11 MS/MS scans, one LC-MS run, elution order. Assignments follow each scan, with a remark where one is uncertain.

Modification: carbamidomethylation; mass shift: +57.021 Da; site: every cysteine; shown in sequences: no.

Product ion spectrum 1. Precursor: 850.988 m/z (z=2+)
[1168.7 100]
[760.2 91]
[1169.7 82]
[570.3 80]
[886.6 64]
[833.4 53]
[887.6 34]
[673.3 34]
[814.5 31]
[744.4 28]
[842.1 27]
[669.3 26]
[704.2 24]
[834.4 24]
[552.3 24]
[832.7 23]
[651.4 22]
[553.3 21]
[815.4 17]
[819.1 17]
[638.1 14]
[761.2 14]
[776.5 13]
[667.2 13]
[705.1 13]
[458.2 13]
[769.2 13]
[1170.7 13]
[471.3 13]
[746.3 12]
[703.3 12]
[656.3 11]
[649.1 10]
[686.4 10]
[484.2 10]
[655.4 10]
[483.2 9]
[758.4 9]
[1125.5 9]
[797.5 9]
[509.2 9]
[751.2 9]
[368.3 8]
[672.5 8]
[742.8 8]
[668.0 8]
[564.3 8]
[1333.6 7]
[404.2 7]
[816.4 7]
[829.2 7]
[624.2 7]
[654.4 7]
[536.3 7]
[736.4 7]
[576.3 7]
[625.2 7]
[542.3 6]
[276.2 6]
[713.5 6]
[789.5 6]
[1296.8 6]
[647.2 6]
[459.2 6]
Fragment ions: y4 (564.3); y6 +PK (789.5); y7 +P (886.6); y9 2+ +GQ (536.3); y10 +P (1168.7); y11 +K (1296.8); y11 2+ (649.1); b2 +FQ (276.2); b3 +Q (404.2); b6 +KPG (686.4); b7 +Q (814.5); b13 2+ (760.2); b6-NH3 (669.3); b7-NH3 (797.5); b7 isotope (815.4); y7 isotope (887.6); y10 isotope (1169.7)
Leading candidate: FQQKPGQPPKRLIY via the M+1 peak (confident, 99%)

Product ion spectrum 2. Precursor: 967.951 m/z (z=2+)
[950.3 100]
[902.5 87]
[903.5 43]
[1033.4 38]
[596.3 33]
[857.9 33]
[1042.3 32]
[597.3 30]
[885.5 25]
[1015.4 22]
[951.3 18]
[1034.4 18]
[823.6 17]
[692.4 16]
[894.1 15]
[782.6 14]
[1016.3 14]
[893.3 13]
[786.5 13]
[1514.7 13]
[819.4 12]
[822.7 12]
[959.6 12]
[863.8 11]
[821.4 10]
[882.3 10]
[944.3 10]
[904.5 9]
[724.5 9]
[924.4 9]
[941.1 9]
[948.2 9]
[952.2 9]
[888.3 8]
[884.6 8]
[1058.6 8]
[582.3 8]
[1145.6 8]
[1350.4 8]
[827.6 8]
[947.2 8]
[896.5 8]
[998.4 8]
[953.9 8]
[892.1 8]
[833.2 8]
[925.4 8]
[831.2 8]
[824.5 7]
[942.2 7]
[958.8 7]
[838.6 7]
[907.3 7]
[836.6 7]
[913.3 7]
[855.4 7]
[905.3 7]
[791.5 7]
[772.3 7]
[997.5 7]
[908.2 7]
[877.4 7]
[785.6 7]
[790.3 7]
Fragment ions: y9 (902.5); y11 +GV (1058.6); y12 +S (1145.6); b7 (790.3); b8 +S (877.4); b10 +GV (1033.4); y9-NH3 (885.5); b7-H2O (772.3); b10-H2O (1015.4); y9 isotope (903.5); b10-H2O isotope (1016.3); b10 isotope (1034.4)
Leading candidate: WSDQGTDSGVPAKIASANM (fairly confident, 90%)

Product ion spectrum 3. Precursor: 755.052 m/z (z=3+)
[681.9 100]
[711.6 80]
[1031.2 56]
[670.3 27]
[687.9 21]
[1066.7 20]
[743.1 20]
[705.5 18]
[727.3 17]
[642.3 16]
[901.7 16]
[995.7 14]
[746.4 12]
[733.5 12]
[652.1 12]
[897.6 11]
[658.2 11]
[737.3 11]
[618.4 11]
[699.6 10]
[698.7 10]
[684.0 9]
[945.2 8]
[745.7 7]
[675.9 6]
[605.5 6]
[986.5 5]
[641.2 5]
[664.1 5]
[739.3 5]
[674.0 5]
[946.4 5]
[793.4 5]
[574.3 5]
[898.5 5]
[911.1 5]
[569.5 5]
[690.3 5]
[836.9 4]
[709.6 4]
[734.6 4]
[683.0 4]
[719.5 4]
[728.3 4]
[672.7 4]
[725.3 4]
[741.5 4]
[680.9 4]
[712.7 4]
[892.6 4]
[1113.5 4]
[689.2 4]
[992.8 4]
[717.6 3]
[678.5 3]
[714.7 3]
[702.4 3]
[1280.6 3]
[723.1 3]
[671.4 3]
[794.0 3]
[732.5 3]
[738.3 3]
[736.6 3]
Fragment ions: y13 2+ (684.0); y14 2+ +A (719.5); b9 (897.6); b13 2+ (699.6); b14 2+ +S (743.1); b15 2+ +T (793.4); b16 2+ +S (836.9); b17 2+ +E (901.7); b18 2+ +S (945.2); b19 2+ +T (995.7); b20 2+ +A (1031.2); b20 3+ (687.9); b21 2+ +A (1066.7); b21 3+ (711.6); b20-H2O 3+ (681.9); b9 isotope (898.5)
Leading candidate: KGPSVFPLAPCSRSTSESTAAL (confident, 99%)

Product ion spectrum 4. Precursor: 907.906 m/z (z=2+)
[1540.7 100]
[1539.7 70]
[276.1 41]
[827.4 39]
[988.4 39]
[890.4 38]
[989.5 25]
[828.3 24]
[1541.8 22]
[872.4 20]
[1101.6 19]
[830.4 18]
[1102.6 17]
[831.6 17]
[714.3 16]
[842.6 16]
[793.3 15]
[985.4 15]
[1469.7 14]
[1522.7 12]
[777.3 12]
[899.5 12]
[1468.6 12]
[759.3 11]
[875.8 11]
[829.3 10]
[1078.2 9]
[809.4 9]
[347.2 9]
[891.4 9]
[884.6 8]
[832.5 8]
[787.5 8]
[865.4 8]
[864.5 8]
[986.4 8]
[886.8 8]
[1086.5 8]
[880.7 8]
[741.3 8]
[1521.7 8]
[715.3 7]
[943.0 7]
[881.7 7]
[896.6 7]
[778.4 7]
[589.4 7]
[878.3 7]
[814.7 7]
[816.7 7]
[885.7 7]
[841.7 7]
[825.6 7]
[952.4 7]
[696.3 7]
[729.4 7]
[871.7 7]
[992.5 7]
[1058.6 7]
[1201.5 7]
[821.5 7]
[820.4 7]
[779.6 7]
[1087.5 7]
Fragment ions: y2 +PC (276.1); y3 +A (347.2); y7 (729.4); y8 +T (830.4); y10 +SA (988.4); y11 +I (1101.6); b8 (714.3); b9 +I (827.4); b11 +SA (985.4); b12 +T (1086.5); b13 +D (1201.5); b16 +GPL (1468.6); b17 +A (1539.7); b8-H2O (696.3); b9-H2O (809.4); b17-H2O (1521.7); b8 isotope (715.3); b9 isotope (828.3); b11 isotope (986.4); y10 isotope (989.5); b12 isotope (1087.5); y11 isotope (1102.6)
Leading candidate: GGPDACGVISATDGPLAPC (fairly confident, 90%)

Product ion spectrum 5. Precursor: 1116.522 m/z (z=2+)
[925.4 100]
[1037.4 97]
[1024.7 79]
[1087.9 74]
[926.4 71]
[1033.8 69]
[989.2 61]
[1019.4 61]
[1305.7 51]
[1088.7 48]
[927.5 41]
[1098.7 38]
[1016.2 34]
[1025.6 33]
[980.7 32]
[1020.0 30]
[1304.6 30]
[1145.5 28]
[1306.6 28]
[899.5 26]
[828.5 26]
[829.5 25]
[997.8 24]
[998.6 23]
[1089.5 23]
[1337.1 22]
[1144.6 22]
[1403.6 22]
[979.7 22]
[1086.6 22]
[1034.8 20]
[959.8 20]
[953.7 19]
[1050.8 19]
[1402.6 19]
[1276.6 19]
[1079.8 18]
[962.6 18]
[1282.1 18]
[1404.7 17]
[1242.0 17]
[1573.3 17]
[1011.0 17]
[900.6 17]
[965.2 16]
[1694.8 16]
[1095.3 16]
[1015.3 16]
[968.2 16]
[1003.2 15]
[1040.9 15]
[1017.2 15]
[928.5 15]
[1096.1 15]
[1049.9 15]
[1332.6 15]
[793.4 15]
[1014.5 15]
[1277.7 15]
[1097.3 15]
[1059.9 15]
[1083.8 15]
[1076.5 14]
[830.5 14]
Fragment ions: y10 (1086.6); y12 +N(deam)M (1332.6); y13 +A (1403.6); y18 2+ (980.7); y19 2+ +A (1016.2); b8 (828.5); b9 +A (899.5); b10 +N(deam) (1014.5); b11 +M (1145.5); b12 +C (1305.7); b13 +P (1402.6); b15 +EY (1694.8); b20 2+ (1033.8); b9 isotope (900.6); b12 isotope (1306.6); y13 isotope (1404.7)
Leading candidate: SIADRATIAN(deam)MCPEYGATAAF via the M+1 peak (fairly confident, 85%)

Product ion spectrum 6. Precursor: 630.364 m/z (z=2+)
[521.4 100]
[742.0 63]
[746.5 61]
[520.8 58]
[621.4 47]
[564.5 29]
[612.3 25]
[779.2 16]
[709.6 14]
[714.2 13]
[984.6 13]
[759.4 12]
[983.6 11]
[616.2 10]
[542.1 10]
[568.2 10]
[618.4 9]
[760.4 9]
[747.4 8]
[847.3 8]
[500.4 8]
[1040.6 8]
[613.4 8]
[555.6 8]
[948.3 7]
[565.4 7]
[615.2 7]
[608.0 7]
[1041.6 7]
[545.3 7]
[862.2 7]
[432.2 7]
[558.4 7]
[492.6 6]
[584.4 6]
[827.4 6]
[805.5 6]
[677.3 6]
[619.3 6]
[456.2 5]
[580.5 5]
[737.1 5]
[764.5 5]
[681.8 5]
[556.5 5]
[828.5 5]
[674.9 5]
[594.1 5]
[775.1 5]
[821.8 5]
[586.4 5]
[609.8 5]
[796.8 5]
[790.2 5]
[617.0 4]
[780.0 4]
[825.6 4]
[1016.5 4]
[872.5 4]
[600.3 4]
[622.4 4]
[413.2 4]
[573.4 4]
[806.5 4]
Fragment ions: y4 (432.2); y5 +I (545.3); y7 +DV (759.4); y8 +L (872.5); b5 (500.4); b6 +D (615.2); b8 +VI (827.4); b9 +R (983.6); b11 2+ +GS (564.5); y10 2+ or b10 2+ (520.8); y10 or b10 (1040.6)
Leading candidate: FAPALDVIRGSL via the M+1 peak (confident, 99%)

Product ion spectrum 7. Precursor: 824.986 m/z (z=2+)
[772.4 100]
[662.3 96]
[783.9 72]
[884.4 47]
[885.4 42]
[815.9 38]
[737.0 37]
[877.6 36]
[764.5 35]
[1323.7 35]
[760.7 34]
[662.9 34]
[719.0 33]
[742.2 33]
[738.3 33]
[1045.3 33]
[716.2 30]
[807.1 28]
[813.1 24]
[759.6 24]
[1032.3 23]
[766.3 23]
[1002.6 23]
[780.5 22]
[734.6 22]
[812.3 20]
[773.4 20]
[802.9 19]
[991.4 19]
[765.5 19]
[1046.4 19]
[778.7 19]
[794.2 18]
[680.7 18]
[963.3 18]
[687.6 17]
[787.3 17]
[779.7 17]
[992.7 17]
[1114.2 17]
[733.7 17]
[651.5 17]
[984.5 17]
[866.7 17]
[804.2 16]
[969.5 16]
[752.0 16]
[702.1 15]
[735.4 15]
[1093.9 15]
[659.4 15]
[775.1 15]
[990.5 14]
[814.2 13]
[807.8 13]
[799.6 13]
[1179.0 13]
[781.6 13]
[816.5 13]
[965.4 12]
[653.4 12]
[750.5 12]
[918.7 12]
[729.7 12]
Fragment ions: y7 (772.4); y9 +VL (984.5); y12 +PEL (1323.7); y12 2+ (662.3); y13 2+ +I (719.0); b7 (764.5); b8 +L (877.6); b13 2+ (737.0); precursor-H2O 2+ (815.9); b7 isotope (765.5); y7 isotope (773.4)
Leading candidate: VIIPELVLPNREVAS (confident, 99%)

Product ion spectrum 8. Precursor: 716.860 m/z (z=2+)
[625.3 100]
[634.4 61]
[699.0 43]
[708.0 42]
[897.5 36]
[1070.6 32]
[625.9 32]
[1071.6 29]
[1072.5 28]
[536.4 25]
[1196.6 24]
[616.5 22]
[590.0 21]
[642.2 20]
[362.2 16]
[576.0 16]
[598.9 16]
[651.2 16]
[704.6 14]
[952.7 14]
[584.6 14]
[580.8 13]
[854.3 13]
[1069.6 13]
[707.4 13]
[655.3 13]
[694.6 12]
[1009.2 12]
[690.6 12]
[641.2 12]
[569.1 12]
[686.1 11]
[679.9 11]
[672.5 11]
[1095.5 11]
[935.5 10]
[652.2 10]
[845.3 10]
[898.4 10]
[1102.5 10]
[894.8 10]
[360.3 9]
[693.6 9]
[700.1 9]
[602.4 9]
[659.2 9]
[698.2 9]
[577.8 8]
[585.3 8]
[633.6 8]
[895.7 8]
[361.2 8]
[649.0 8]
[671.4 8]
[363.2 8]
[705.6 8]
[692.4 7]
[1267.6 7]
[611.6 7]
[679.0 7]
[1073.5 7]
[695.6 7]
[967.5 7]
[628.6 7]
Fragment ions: y5 (536.4); y6 +D (651.2); y8 +HF (935.5); y11 2+ +VDV (625.3); b8 (897.5); b10 +PT (1095.5); b11 +T (1196.6); b12 +A (1267.6); b12 2+ (634.4); precursor-H2O 2+ (708.0); b8 isotope (898.4)
Leading candidate: AIVDVHFDPTTAF (confident, 99%)

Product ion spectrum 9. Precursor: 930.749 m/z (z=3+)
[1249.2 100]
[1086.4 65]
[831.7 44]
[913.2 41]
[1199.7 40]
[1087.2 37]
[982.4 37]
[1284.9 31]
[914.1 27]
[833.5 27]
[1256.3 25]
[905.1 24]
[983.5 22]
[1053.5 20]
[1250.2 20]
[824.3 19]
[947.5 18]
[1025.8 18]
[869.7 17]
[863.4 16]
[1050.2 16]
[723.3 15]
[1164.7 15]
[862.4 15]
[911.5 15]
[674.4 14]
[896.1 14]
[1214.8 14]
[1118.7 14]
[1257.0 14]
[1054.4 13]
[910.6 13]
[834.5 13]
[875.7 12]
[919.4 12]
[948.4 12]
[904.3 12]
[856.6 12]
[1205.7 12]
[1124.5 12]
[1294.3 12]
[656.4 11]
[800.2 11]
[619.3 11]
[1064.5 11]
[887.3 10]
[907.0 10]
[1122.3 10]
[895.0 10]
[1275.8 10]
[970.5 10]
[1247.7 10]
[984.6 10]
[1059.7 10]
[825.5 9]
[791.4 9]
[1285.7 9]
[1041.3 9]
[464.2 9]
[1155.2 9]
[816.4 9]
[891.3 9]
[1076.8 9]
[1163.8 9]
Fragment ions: y4 (464.2); y6 +CV (723.3); y7 +T (824.3); y9 +GT (982.4); y10 +A (1053.5); y11 +A (1124.5); b7 (674.4); b9 +CL (947.5); b17 2+ (869.7); b18 2+ +A (905.1); b24 2+ (1214.8); b7-H2O (656.4); b24-H2O 2+ (1205.7); b26-H2O 2+ (1284.9); a9 (919.4); y7 isotope (825.5); b9 isotope (948.4); y9 isotope (983.5); y10 isotope (1054.4)
Leading candidate: SQ(deam)TVSAVCLPSASDDFAAGTTCVTTGW (leaning, 80%)

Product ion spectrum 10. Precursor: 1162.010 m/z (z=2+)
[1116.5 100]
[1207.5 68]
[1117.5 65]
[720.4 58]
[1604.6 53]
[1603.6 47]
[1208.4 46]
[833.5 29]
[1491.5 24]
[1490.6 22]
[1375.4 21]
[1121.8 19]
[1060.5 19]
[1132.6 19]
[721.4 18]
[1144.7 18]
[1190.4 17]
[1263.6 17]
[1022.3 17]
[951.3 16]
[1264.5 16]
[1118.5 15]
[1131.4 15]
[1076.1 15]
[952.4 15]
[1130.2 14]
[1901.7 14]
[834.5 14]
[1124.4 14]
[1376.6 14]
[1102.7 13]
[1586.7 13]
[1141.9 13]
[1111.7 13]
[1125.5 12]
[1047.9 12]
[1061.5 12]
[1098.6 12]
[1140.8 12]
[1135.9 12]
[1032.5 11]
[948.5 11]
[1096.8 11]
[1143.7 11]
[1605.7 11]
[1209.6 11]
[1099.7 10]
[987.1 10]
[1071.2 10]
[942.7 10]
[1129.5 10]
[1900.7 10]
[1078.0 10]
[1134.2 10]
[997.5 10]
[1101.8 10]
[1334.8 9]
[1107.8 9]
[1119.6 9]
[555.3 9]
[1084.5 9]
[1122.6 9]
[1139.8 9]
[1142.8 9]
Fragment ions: y7 (720.4); y8 +L (833.5); y9 +D (948.5); y11 +PA (1116.5); y12 +M(ox) (1263.6); b9 (1060.5); b10 +M(ox) (1207.5); b12 +PA (1375.4); b13 +D (1490.6); b14 +L (1603.6); b17 +PSL (1900.7); y15-NH3 (1604.6); b5-H2O (555.3); b10-NH3 (1190.4); b14-NH3 (1586.7); y7 isotope (721.4); y8 isotope (834.5); b9 isotope (1061.5); y11 isotope (1117.5); b10 isotope (1208.4); y12 isotope (1264.5); b12 isotope (1376.6); b13 isotope (1491.5); y15-NH3 isotope (1605.7); b17 isotope (1901.7)
Leading candidate: CIAEVENDEM(ox)PADLPSLAADF (fairly confident, 90%)

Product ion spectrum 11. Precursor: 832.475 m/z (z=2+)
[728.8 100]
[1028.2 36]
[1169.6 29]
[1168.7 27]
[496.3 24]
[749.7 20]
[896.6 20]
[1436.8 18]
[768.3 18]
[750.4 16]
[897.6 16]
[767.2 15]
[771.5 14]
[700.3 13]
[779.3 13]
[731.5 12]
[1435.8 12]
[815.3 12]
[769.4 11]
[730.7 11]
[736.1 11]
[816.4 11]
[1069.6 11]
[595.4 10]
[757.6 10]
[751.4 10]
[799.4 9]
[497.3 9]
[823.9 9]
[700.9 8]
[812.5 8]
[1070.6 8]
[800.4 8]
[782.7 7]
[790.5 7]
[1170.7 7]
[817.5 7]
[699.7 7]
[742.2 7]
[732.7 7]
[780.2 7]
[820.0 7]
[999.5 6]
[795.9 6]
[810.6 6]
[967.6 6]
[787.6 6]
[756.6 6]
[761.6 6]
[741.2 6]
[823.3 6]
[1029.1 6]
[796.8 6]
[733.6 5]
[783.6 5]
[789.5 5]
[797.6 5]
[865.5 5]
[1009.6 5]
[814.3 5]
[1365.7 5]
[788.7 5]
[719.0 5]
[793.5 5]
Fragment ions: y5 (496.3); y6 +V (595.4); y8 +GF (799.4); y9 +P (896.6); y10 +L (1009.6); b8 (768.3); b9 +P (865.5); b11 +GF (1069.6); b12 +V (1168.7); b15 +PVA (1435.8); b8-H2O (750.4); y5 isotope (497.3); b8 isotope (769.4); b11 isotope (1070.6)
Leading candidate: LTAPGSQLPGFVPVAPI (fairly confident, 90%)

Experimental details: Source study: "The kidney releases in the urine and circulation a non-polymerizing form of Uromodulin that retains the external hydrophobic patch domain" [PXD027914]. The sample was prepared from Homo sapiens. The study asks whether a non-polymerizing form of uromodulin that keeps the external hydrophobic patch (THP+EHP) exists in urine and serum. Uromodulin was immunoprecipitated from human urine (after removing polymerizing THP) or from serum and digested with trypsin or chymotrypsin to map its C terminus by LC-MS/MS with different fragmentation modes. Sample conditions: method: Orbitrap Fusion Lumos, chymotrypsin digest, CID. Digest: chymotrypsin. The technique used to fragment the peptides was CID. The fragment scans are low resolution (about ±0.5 m/z).